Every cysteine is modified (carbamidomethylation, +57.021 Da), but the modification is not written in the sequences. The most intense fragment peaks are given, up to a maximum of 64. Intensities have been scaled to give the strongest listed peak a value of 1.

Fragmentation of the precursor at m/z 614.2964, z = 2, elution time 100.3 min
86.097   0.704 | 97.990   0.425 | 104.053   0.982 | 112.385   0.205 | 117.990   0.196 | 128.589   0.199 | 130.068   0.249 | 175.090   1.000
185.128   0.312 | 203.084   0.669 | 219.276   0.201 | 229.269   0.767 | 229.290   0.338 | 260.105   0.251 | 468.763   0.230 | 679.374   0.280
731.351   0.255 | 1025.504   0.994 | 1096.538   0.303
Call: MAGSAMYELVR (90%)
Chemical formula: C52H86N14O16S2
Theoretical neutral mass: 1226.5788 Da
Intensity explained: 61%
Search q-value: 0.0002
Organism: Caenorhabditis elegans
Fragment annotation:
86.097   0.704 <immonium L/I> | 97.990   0.425 <?> | 104.053   0.982 <immonium M> | 112.385   0.205 <?> | 117.990   0.196 <?> | 128.589   0.199 <?> | 130.068   0.249 <?> | 175.090   1.000 <a(2)>
185.128   0.312 <?> | 203.084   0.669 <b(2)> | 219.276   0.201 <?> | 229.269   0.767 <?> | 229.290   0.338 <?> | 260.105   0.251 <b(3)> | 468.763   0.230 <?> | 679.374   0.280 <y(5)>
731.351   0.255 <?> | 1025.504   0.994 <y(9)> | 1096.538   0.303 <y(10)>

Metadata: Organism of origin: Caenorhabditis elegans. Sample details: material: whole animals, neuronal proteins labelled by TurboID; genotype: pkc-1(nj3) loss of function; pan-neuronal TurboID; time: young adult; extract: streptavidin-enriched proteins, total peptides. Cleaved with trypsin. The instrument in this experiment was Q Exactive HF; ions were fragmented by HCD.